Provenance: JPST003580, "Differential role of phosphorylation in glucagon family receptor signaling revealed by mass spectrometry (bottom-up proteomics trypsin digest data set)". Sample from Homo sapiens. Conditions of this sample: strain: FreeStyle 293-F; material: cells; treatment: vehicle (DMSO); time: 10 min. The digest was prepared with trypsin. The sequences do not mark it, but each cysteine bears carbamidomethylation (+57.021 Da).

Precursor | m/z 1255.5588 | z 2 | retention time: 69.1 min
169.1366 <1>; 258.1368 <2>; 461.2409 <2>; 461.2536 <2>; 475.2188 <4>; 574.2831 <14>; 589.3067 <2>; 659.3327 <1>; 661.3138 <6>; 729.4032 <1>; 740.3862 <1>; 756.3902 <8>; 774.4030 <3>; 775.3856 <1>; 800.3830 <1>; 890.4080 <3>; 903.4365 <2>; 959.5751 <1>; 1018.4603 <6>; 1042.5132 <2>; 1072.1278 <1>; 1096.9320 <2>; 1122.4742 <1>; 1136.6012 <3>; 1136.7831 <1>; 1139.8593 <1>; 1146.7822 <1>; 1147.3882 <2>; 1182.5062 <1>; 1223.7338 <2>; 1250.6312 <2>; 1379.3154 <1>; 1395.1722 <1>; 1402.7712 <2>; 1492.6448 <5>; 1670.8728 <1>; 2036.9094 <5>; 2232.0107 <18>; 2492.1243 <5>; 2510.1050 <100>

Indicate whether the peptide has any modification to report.
No, nothing to report.

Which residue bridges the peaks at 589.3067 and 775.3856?
Delta = 186.0789; match: tryptophan (W) (residue mass 186.0793).

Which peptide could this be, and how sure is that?
DYPVVSIEDPFDQDDWGAWQK (99%)

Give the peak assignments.
461.2536	y3
475.2188	b4
574.2831	b5
589.3067	y5
661.3138	b6
756.3902	b7-H2O
774.4030	b7
775.3856	y6
890.4080	y7
903.4365	b8
1018.4603	b9
1492.6448	y12
2232.0107	y19
2510.1050	precursor